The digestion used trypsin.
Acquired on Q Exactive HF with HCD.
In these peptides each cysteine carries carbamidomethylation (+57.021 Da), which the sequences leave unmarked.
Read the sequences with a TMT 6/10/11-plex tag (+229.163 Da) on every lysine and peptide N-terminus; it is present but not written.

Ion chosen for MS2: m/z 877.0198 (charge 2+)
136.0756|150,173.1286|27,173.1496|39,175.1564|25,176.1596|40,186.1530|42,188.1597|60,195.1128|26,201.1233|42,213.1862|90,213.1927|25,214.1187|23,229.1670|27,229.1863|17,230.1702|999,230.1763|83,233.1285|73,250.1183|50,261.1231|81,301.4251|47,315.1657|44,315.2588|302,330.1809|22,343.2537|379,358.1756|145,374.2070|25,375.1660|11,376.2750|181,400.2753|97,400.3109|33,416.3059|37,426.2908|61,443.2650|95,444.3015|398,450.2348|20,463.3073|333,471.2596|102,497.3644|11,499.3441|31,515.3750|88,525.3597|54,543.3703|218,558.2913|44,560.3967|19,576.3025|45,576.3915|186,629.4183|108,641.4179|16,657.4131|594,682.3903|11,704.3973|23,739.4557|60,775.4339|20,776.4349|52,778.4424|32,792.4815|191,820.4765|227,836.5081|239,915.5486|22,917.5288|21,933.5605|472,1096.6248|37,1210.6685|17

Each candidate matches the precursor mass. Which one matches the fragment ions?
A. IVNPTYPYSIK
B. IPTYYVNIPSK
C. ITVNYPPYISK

(C)
The number of matched b and y ions is 6 for A, 3 for B and 14 for C.

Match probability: 0.99
Fragment ions:
136.0756: imm. Y
173.1286: int TV-CO
195.1128: int PP
201.1233: int TV
214.1187: int VN
230.1702: cleaved tag
233.1285: int YP-CO
261.1231: int YP
315.1657: int TVN
315.2588: a1
343.2537: b1
358.1756: int YPP
374.2070: int PYI
375.1660: int NYP
376.2750: y1
416.3059: a2
426.2908: b2-H2O
444.3015: b2
463.3073: y2
471.2596: int PPYI
515.3750: a3
525.3597: b3-H2O
543.3703: b3
558.2913: int PPYIS
576.3915: y3
629.4183: a4
657.4131: b4
739.4557: y4
792.4815: a5
820.4765: b5
836.5081: y5
915.5486: y6-H2O
917.5288: b6
933.5605: y6
1096.6248: y7
1210.6685: y8